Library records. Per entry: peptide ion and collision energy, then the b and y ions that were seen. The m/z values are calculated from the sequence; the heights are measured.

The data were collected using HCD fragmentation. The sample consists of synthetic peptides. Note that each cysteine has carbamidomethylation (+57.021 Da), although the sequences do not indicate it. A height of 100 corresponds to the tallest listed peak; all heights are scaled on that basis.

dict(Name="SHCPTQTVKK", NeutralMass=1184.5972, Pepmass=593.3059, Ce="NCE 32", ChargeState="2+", mz=[147.11,225.10,275.21,385.13,481.26,549.79,704.43,801.48,911.40,961.51], intensity=[15.49,100.00,11.52,36.60,4.03,11.07,4.05,44.36,9.25,38.40], ann=["y1","b2","y2","b3","y8^2+","y9^2+","y6","y7","b8","y8"])

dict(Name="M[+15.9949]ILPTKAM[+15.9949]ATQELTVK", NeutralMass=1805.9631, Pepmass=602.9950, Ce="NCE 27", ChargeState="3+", mz=[147.11,246.18,261.13,347.23,374.21,445.25,460.31,545.79,554.29,589.36,618.34,668.86,674.34,717.39,773.93,818.46,830.47,889.50,1036.53,1107.57], intensity=[5.98,3.03,28.76,3.48,30.83,0.65,2.11,0.47,0.70,1.67,3.90,4.49,0.99,100.00,57.13,2.96,4.10,3.07,2.30,3.78], ann=["y1","y2","b2","y3","b3","y8^2+","y4","b10^2+","y10^2+","y5","y11^2+","y12^2+","b12^2+","y13^2+","y14^2+","y7","y15^2+","y8","y9","y10"])

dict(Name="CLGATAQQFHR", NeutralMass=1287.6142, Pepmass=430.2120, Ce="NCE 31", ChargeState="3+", mz=[175.12,274.12,312.18,331.14,358.19,393.70,402.18,444.23,459.25,479.75,503.23,508.26,587.30,715.36,786.40,887.45], intensity=[100.00,32.03,53.03,33.28,11.47,23.54,13.06,52.34,88.38,28.15,6.91,52.25,99.71,92.72,70.17,26.73], ann=["y1","b2","y2","b3","y5^2+","y6^2+","b4","y7^2+","y3","y8^2+","b5","y9^2+","y4","y5","y6","y7"])

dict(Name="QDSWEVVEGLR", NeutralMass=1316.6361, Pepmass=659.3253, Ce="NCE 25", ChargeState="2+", mz=[175.12,244.09,288.20,331.12,345.22,474.27,494.27,517.20,537.78,573.34,646.25,672.40,745.32,801.45,844.38,973.43,987.53,1074.56,1189.58], intensity=[13.11,40.33,1.91,22.68,36.82,49.58,7.79,3.61,1.37,100.00,7.51,89.31,4.16,79.88,2.80,2.12,32.25,48.19,12.43], ann=["y1","b2","y2","b3","y3","y4","y8^2+","b4","y9^2+","y5","b5","y6","b6","y7","b7","b8","y8","y9","y10"])

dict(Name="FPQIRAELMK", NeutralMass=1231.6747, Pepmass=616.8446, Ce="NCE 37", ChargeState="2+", mz=[147.11,245.13,278.15,478.27,486.27,543.31,747.42,842.45,860.50,955.54,988.56,1085.61,1086.58], intensity=[100.00,10.41,19.20,8.26,8.30,37.52,8.20,39.70,19.90,20.31,28.37,9.50,19.90], ann=["y1","b2","y2","b8^2+","b4","y9^2+","y6","b7","y7","b8","y8","y9","b9"])